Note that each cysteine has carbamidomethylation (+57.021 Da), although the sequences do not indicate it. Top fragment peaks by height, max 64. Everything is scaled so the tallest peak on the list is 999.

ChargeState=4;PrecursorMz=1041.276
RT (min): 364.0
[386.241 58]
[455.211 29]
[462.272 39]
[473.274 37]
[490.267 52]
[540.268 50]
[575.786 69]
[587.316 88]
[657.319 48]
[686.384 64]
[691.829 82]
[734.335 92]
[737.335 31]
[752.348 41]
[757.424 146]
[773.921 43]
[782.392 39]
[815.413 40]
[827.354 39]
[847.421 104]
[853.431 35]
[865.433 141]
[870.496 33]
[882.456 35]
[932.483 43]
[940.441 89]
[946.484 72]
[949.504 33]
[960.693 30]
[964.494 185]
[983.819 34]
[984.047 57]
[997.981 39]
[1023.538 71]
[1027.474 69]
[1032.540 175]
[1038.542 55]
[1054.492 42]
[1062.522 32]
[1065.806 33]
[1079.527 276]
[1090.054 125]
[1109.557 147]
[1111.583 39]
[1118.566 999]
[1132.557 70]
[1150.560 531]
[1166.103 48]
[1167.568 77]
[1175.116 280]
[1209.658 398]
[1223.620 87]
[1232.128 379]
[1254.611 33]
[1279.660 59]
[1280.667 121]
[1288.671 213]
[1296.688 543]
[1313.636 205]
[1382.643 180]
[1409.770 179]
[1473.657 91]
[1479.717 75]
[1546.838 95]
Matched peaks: 1118.566 is y23(2+); 1296.688 is y14; 1150.560 is b11; 1209.658 is y13; 1232.128 is y25(2+); 1175.116 is y24(2+); 1079.527 is b10; 1288.671 is y26(2+); 1313.636 is b12; 964.494 is b9; 1409.770 is y15; 1032.540 is y21(2+); 1109.557 is y23-H2O(2+); 757.424 is y8; 865.433 is b8; 1090.054 is y22(2+); 847.421 is b8-H2O; 1546.838 is y16; 734.335 is b7-H2O; 1473.657 is b13; 587.316 is y6; 1223.620 is y25-NH3(2+); 946.484 is b9-H2O; 1132.557 is b11-H2O; 686.384 is y7; 1279.660 is y14-NH3; 386.241 is y4; 490.267 is b5-H2O; 1166.103 is y24-H2O(2+); 773.921 is y16(2+); 932.483 is y19(2+); 752.348 is b7; 473.274 is y5; 455.211 is internal PIED
Call: EPAPIEDIVDAYCLLNLGDSITTDHISPAGNIAVNSPAAK, probability 85%; alternatively PEAPIEDIVDAYCLLNLGDSITTDHISPAGNIAVNSPAAK, probability 15%
Molecular formula: C181H289N47O63S
Matched intensity: 79%
Backbone bonds with an ion: 23 of 39
Protein match: aconitate hydratase (BN1205_067770, B9Q836)
Location: 814-853
Measured neutral mass: 4161.075 Da
Order not shown by the fragments: E1-D7, S20-I21, T22-D24, P28-I32, P37-K40

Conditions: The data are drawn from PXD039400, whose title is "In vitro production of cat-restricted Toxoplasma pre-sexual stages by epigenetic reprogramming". Organisms in this study: Homo sapiens and Toxoplasma gondii RH. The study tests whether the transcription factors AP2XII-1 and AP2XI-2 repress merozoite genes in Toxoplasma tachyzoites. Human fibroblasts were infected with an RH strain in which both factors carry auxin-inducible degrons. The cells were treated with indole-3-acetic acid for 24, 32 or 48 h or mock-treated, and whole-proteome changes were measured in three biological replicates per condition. Experimental condition: strain: RH AP2XII-1 mAID / AP2XI-2 mAID; material: infected human foreskin fibroblast cells; genotype: AP2XII-1 and AP2XI-2 conditional double knockdown (auxin-inducible degron); treatment: indole-3-acetic acid (AP2 depletion); time: 48 h; medium: DMEM with 10% fetal bovine serum. Proteolysis was carried out with trypsin. The instrument used was Q Exactive HF.